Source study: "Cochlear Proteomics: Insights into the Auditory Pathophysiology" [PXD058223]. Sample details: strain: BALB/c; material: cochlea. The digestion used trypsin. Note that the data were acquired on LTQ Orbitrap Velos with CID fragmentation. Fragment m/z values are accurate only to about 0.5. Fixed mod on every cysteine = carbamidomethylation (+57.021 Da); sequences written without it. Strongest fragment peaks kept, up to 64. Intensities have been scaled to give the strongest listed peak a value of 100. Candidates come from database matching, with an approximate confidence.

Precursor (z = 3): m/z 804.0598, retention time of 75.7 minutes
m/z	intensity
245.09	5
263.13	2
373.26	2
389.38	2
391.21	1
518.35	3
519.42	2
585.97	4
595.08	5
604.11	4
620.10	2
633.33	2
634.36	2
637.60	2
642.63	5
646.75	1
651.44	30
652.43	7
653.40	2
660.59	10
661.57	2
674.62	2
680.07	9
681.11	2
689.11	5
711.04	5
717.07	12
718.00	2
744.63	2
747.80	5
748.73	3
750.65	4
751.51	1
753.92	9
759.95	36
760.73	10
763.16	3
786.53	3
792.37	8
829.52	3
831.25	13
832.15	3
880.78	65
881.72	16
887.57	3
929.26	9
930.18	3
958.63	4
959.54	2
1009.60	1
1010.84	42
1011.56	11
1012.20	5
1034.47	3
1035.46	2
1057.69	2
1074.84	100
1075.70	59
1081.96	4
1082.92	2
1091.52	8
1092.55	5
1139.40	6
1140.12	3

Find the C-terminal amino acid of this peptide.
Aspartate, i.e. D.

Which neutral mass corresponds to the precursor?
By the relation M = (m/z − 1.00728) × 3, M is 2409.158 Da.

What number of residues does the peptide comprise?
It has 21 residues.

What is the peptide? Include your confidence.
TFFAHFPLGSTLGFHVPYQED
Conf.: 99%
Alternative assignments: -

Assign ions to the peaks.
y2-H2O (245.09) | y2 (263.13) | y5 (651.44) | y5 iso1 (652.43) | b12++ (660.59) | b13-H2O++ (680.07) | b13++ (689.11) | b19+++ or y13-NH3++ (717.07) | b20+++ (759.95) | b15++ (831.25) | b16++ (880.78) | y7 (887.57) | b17++ (929.26) | b18++ (1010.84) | y8 (1034.47) | y8 iso1 (1035.46) | b19++ (1074.84) | y9 (1091.52) | y9 iso1 (1092.55)

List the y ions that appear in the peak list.
y2, y5, y7, y8 and y9.

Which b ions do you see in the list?
b12, b13, b15, b16, b17, b18, b19 and b20.

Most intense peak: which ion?
m/z 1074.84 is b19++: the first 19 residues (TFFAHFPLGSTLGFHVPYQ), charge 2+.